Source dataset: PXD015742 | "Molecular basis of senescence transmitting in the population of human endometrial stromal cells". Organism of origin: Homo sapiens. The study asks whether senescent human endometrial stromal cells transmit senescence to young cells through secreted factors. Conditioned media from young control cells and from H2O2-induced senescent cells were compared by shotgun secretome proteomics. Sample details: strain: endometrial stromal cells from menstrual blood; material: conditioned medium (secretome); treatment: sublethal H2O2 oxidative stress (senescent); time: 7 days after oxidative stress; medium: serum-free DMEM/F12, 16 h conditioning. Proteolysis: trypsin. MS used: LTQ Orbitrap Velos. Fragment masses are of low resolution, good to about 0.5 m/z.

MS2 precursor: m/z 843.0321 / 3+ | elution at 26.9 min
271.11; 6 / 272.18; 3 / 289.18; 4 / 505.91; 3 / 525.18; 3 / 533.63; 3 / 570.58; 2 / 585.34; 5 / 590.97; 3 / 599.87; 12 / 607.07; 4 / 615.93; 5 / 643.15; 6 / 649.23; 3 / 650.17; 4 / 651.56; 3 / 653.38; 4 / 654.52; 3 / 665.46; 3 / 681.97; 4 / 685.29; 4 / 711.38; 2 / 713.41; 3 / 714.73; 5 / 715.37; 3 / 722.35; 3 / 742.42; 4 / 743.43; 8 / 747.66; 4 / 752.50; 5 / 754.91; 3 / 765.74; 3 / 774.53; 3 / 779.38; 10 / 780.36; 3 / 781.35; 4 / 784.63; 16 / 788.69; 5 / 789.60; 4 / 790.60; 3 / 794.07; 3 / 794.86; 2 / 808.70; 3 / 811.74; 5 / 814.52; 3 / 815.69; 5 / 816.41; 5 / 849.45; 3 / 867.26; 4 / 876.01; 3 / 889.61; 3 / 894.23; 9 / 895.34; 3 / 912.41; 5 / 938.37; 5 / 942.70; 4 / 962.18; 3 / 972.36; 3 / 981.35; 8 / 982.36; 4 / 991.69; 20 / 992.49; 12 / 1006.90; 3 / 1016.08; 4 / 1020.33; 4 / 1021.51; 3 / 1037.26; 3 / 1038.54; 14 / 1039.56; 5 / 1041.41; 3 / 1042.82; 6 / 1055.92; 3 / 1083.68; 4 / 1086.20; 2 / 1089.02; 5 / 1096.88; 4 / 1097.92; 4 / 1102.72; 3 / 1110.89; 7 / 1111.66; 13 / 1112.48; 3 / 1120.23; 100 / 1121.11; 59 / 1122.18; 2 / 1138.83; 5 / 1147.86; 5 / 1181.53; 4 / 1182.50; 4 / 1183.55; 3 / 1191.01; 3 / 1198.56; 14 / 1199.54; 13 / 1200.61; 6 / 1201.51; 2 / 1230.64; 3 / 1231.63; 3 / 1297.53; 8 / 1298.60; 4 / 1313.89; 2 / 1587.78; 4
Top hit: C(+57.02)KPC(+57.02)PVAQSAMVC(+57.02)GSDGHSYTSK
Est. probability: 99%
Monoisotopic mass: 2526.0760 Da | Precursor mass error: -0.6 ppm | Matched intensity: 42% | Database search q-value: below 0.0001 | Source protein: Testican-1 (SPOCK1, Q08629) | Position in protein: 136-158 | Taxon: Homo sapiens
Fragment matches: b2-H2O (271.11) | b2 (289.18) | y5 (585.34) | y11++ (599.87) | b5 (643.15) | y12++ (649.23) | y6 (722.35) | b6 (742.42) | y7 (779.38) | y7 13C (780.36) | y8 (894.23) | y8 13C (895.34) | y9 (981.35) | y9 13C (982.36) | y19++ (991.69) | y10 (1038.54) | y10 13C (1039.56) | y21++ (1120.23) | b22++ (1191.01) | y11 (1198.56) | y11 13C (1199.54) | b11 (1230.64) | y12 (1297.53) | y12 13C (1298.60)